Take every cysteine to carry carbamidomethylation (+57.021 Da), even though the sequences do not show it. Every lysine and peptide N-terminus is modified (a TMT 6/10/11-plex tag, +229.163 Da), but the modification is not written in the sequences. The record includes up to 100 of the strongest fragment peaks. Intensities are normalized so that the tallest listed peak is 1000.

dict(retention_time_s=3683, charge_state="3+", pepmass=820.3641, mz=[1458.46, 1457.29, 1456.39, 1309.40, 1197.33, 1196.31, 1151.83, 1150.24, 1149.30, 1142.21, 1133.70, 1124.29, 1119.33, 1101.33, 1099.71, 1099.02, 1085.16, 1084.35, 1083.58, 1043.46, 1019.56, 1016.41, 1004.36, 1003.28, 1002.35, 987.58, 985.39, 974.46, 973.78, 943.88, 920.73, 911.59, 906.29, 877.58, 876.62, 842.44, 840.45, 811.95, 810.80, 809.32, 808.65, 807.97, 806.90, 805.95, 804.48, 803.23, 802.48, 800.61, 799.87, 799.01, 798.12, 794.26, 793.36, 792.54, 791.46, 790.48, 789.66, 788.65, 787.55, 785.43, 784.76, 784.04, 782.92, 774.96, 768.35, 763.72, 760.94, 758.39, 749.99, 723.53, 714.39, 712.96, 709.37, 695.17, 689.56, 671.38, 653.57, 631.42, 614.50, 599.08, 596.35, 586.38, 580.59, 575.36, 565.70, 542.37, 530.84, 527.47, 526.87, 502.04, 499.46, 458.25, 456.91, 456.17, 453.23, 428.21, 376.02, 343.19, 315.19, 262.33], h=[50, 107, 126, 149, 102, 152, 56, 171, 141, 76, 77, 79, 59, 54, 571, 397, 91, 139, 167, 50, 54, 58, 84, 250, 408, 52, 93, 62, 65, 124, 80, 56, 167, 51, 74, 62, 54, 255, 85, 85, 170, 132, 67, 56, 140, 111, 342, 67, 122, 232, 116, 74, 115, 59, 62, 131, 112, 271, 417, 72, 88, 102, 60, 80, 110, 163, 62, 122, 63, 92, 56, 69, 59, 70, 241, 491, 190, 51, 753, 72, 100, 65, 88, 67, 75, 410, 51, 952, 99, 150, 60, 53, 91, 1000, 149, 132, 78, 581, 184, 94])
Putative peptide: TCEGYNEIIFPHCACDSR at M+1 - 40% / another sequence or form - 60%
Peaks accounted for:
542.37 b7++
1002.35 y8
1099.02 b16++
1003.28 y8 M+1
1083.58 b7
453.23 y7++ or y11-H2O+++
1309.40 b9
1149.30 y9
768.35 y6 or b11-H2O++
262.33 y2
985.39 y8-NH3
575.36 y9++
840.45 b5

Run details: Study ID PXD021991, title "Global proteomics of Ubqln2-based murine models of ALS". Species listed for the study: Homo sapiens and Mus musculus. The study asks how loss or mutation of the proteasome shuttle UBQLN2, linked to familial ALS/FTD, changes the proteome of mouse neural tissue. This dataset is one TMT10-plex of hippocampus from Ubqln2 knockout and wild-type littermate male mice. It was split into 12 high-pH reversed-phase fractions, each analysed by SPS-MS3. Sample details: material: hippocampus; tmt channels: Ubqln2 knockout and wild type littermates mixed; method: TMT10-plex SPS-MS3, Orbitrap Fusion; fraction: 1. For digestion, trypsin was used. The peptide ions were fragmented by CID. Fragment masses are of low resolution, good to about 0.5 m/z.